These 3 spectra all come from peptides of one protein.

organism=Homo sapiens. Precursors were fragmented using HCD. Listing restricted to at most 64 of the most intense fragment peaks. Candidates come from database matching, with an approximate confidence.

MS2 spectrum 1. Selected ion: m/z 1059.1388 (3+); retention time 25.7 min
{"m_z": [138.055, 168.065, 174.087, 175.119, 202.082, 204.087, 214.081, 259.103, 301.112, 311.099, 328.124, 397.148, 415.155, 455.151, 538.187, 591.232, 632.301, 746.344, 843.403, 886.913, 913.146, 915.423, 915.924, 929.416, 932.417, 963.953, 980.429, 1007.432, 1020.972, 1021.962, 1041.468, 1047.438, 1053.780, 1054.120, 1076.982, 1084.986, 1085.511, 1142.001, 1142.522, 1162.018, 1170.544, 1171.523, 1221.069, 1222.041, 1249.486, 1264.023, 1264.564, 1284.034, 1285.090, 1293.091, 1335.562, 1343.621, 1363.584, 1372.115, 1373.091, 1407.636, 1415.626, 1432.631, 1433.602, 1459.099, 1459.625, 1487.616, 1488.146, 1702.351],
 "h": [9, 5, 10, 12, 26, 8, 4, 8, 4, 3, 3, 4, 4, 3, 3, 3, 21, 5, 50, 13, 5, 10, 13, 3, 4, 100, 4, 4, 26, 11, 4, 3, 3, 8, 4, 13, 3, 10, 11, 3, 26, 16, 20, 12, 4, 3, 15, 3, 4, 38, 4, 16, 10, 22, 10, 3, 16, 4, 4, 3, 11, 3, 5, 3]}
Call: NSGSSGTGSTGNQNPGSPRPGSTGTWNPGSSER 0.99
Ions assigned: 174.087 a2, 175.119 y1, 202.082 b2, 259.103 b3, 328.124 b4-H2O, 415.155 b5-H2O, 591.232 b7, 632.301 y6, 746.344 y7, 843.403 y16^2, 886.913 y17^2, 915.423 y18^2, 915.924 y18^2 M+1, 932.417 y8, 963.953 y19^2, 1020.972 y20^2, 1084.986 y21^2, 1162.018 y23-NH3^2, 1170.544 y23^2, 1221.069 y24^2, 1249.486 b14, 1264.023 b27-NH3^2, 1264.564 y25^2, 1293.091 y26^2, 1343.621 y27^2, 1363.584 y28-NH3^2, 1372.115 y28^2, 1415.626 y29^2, 1432.631 y14

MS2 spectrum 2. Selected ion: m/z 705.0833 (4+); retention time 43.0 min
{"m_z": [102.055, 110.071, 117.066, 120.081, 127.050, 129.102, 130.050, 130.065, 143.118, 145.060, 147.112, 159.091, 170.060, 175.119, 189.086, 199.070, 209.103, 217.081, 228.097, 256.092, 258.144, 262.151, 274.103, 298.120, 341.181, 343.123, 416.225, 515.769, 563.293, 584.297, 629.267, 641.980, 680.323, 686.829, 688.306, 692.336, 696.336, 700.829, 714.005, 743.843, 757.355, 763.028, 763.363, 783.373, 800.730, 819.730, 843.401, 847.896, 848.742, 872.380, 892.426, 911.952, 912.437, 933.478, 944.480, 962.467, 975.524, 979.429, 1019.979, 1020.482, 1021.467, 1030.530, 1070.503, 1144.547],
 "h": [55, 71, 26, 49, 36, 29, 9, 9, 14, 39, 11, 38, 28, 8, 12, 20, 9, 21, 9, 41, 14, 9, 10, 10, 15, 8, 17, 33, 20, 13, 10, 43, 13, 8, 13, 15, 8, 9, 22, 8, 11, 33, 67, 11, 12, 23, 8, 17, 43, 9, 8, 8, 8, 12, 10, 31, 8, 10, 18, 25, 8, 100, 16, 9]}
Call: GSESGIFTN[Deamidated]TKESSSHHPGIAEFPSRG 0.99
Ions assigned: 102.055 imm E, 110.071 imm H, 117.066 a2, 120.081 imm F, 127.050 b2-H2O, 145.060 b2, 189.086 internal SE-CO, 199.070 internal SE-H2O, 217.081 internal SE, 256.092 b3-H2O, 258.144 internal KE, 274.103 b3, 343.123 b4-H2O, 416.225 y4, 515.769 y10^2, 563.293 y5, 584.297 y11^2, 641.980 y18^3, 680.323 y19^3, 692.336 y6, 696.336 y13^2, 700.829 precursor-NH3^4, 714.005 y20^3, 763.028 y21^3, 763.363 y21^3 M+1, 783.373 y15^2, 800.730 y22^3, 819.730 y23^3, 847.896 y16^2, 848.742 y24^3, 911.952 y17^2, 933.478 y9, 962.467 y18^2, 1019.979 y19^2, 1020.482 y19^2 M+1, 1030.530 y10, 1070.503 y20^2

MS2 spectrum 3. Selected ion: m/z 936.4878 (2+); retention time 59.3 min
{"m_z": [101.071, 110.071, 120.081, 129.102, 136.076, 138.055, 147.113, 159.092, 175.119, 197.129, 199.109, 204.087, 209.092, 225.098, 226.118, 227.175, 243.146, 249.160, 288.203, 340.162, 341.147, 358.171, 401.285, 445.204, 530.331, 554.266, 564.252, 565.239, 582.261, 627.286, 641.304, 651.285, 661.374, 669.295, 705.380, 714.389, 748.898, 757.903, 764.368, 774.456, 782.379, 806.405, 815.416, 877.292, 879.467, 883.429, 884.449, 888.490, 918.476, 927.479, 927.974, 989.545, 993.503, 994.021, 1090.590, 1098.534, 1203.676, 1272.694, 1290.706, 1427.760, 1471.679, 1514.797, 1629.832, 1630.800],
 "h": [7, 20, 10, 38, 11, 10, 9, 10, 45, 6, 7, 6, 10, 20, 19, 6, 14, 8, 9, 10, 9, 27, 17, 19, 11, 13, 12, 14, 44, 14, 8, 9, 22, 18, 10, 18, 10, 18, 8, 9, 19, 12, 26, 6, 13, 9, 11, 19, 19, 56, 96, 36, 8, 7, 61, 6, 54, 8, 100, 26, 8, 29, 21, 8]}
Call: NKDSHSLTTNIMEILR 0.99
Ions assigned: 110.071 imm H, 175.119 y1, 225.098 internal SH, 226.118 b2-NH3, 227.175 internal IL, 243.146 b2, 288.203 y2, 340.162 b3-H2O, 341.147 b3-NH3, 358.171 b3, 401.285 y3, 445.204 b4, 530.331 y4, 554.266 a5, 564.252 b5-H2O, 565.239 b5-NH3, 582.261 b5, 641.304 a6, 651.285 b6-H2O, 661.374 y5, 669.295 b6, 705.380 y12-H2O^2, 714.389 y12^2, 748.898 y13-H2O^2, 757.903 y13^2, 764.368 b7-H2O, 774.456 y6, 782.379 b7, 806.405 y14-H2O^2, 815.416 y14^2, 879.467 y15^2, 883.429 b8, 888.490 y7, 927.479 precursor-H2O^2, 927.974 precursor-NH3^2, 989.545 y8, 1090.590 y9, 1203.676 y10, 1272.694 y11-H2O, 1290.706 y11, 1427.760 y12, 1471.679 b13, 1514.797 y13, 1629.832 y14

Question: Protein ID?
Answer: Fibrinogen alpha chain (FGA, P02671).

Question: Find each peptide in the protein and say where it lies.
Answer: NKDSHSLTTNIMEILR (99-114), NSGSSGTGSTGNQNPGSPRPGSTGTWNPGSSER (335-367), GSESGIFTNTKESSSHHPGIAEFPSRG (548-574).

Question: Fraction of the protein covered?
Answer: They cover 9% of the protein, 76 of its 866 residues.